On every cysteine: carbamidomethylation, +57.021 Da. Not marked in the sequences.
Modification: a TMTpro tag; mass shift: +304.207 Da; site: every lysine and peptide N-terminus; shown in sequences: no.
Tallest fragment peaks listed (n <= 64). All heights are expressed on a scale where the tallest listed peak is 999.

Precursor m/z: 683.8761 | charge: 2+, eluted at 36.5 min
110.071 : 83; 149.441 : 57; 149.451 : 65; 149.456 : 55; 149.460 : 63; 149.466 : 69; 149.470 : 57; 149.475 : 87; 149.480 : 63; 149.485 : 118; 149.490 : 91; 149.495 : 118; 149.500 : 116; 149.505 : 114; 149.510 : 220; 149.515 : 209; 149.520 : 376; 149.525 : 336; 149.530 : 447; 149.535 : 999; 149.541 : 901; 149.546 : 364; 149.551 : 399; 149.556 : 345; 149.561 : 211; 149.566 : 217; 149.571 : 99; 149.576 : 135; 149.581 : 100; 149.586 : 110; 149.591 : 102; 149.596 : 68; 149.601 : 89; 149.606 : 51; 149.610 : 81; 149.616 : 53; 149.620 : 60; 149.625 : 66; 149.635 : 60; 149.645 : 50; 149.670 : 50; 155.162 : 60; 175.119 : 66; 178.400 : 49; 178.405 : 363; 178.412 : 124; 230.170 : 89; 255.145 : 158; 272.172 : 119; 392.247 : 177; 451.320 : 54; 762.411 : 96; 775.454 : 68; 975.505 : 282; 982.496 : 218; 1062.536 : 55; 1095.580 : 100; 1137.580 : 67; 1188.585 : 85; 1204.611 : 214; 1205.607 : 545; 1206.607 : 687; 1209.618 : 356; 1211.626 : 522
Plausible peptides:
1. SPSWYGIPR, highly likely, 90%
Mass error: +0.8 ppm
Matched intensity: 10%
Bonds covered: 5 of 8
Species: Homo sapiens
Peak annotations: y(1) (175.119), y(2)-17 (255.145), y(2) (272.172), b(1) (392.247), b(4) (762.411), y(8) (975.505), b(6) (982.496), b(7) (1095.580)

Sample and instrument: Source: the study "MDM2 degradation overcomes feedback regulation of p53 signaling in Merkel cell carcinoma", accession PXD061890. The sample derives from Homo sapiens. Peptides were produced with trypsin as the protease. Fragmentation was carried out by HCD, with Orbitrap Fusion Lumos as the instrument.